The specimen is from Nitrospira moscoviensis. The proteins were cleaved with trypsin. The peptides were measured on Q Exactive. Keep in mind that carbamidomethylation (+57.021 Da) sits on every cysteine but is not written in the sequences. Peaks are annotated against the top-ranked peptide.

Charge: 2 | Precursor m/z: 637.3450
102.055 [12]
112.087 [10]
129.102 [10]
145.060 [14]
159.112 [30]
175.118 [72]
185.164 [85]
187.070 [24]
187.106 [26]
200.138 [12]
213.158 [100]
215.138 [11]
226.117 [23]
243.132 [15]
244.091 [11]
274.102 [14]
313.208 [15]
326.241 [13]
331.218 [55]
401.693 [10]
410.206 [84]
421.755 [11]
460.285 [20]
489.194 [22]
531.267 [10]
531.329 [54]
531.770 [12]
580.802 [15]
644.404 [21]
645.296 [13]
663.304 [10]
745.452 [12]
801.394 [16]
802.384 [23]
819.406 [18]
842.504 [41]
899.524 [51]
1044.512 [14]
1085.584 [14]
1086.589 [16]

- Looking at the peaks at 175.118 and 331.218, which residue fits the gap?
  The residue matching the gap of 156.100 is arginine (R), residue mass 156.101.

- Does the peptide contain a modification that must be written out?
  No, nothing to report.

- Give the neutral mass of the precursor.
  1272.675 Da, found by subtracting 1.00728 from the m/z and multiplying the difference by 2.

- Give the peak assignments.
  175.118 = y(1), 331.218 = y(2), 819.406 = y(6), 410.206 = y(6)++, 531.267 = y(8)++, 580.802 = y(9)++, 213.158 = b(2), 326.241 = b(3), 313.208 = y(2)-H2O, 801.394 = y(6)-H2O, 802.384 = y(6)-NH3, 401.693 = y(6)-NH3++, 1044.512 = y(8)-NH3, 185.164 = a(2), 215.138 = internal IE-CO, 243.132 = internal IE, 489.194 = internal PFED, 645.296 = internal PFEDR, 102.055 = imm(E), 112.087 = imm(R-NH3), 531.770 = y(8)++ iso1

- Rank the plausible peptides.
  IVIEPFEDRR
Certainty: 99%
Runners-up: n/a

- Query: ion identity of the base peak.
  Peak m/z 213.158 -> b(2): the first 2 residues (IV), charge 1+.

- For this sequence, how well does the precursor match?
  Error in ppm: -5.6 (calculated m/z 637.3486).